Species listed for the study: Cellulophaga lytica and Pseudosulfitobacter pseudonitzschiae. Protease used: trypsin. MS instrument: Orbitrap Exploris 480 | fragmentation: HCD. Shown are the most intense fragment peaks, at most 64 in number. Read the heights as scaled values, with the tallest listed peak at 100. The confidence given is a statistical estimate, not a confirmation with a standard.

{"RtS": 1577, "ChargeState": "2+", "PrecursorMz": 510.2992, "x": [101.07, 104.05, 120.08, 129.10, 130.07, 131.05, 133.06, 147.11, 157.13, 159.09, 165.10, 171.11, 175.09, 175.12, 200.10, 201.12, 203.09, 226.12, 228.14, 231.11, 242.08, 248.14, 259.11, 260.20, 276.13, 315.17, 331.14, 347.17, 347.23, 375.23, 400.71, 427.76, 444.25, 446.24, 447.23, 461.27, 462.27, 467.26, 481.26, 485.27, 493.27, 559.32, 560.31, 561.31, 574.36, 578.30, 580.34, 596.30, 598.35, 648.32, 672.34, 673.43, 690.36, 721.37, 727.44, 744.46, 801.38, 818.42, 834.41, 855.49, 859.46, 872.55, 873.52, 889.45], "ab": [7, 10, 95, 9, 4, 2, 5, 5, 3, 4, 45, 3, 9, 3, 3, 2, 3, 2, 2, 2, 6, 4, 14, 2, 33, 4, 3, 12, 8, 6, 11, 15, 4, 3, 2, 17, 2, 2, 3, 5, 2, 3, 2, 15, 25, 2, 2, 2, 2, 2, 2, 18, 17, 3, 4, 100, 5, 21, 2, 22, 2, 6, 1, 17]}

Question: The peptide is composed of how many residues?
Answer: Residues: 9.

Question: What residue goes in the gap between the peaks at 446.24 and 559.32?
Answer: A gap of 113.08 fits leucine or isoleucine (L/I), residue mass 113.08.

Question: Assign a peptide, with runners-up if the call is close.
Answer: {"FQAVINSLK": "99%"}

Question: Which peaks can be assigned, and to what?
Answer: immonium Q = 101.07; immonium F = 120.08; y1-H2O = 129.10; y1 = 147.11; internal-AV = 171.11; internal-QA = 200.10; internal-SL = 201.12; internal-IN = 228.14; a2 = 248.14; b2-NH3 = 259.11; y2 = 260.20; b2 = 276.13; internal-INS = 315.17; b3 = 347.17; y3 = 347.23; y8-H2O++ = 427.76; y4-NH3 = 444.25; b4 = 446.24; y4 = 461.27; b5 = 559.32; y5 = 574.36; y6 = 673.43; y7-NH3 = 727.44; y7 = 744.46; y8-NH3 = 855.49
Probably mixed in: MAQEWSLR, charge 2, m/z 510.75; its peaks: y1 = 175.12; b2 = 203.09; b3 = 331.14; y3 = 375.23; y4 = 561.31; y5 = 690.36; y6 = 818.42; y7 = 889.45